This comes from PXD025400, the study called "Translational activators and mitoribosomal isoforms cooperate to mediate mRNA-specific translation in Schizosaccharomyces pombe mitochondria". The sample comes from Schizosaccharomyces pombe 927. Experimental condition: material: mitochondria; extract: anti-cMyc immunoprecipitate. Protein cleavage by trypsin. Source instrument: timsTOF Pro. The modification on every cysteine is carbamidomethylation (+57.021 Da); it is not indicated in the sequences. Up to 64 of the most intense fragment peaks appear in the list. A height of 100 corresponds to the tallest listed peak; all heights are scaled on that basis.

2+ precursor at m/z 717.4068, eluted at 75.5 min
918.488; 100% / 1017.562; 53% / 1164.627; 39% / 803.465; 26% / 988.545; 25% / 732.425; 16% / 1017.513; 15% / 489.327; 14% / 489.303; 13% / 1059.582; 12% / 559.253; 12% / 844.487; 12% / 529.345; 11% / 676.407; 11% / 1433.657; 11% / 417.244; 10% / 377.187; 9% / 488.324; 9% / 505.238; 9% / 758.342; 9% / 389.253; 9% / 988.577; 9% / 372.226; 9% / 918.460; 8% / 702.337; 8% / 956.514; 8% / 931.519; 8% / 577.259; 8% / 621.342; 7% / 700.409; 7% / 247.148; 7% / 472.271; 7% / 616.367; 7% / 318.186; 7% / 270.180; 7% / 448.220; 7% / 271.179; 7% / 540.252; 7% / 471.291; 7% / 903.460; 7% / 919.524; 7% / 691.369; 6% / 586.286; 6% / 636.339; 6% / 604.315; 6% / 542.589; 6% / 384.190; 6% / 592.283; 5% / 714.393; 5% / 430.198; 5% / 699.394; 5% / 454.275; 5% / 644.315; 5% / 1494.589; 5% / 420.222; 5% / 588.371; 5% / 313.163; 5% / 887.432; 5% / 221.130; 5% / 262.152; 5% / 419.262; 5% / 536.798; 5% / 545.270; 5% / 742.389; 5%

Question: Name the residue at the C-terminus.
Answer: It is lysine (K).

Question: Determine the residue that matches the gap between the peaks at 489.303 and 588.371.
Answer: Taking the difference yields 99.068, in agreement with valine (V), residue mass 99.068.

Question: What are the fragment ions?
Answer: 489.30 = y4+, 588.37 = y5+ +V, 732.43 = y7+ +GS, 803.47 = y8+ +A, 918.49 = y9+ +D, 1017.56 = y10+ +V, 1164.63 = y11+ +F, 270.18 = b3+ +GIV, 471.29 = y4-H2O+, 472.27 = y4-NH3+

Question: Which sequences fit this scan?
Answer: {"GIVFVDAGSVQTLK": "99%"}

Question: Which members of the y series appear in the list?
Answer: y4, y5, y7, y8, y9, y10 and y11.

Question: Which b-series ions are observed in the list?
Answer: b3.

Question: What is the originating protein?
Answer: Uncharacterized protein C23C11.06c (SPAC23C11.06c, O13912), residues 375 to 388.

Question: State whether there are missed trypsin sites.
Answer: No missed sites.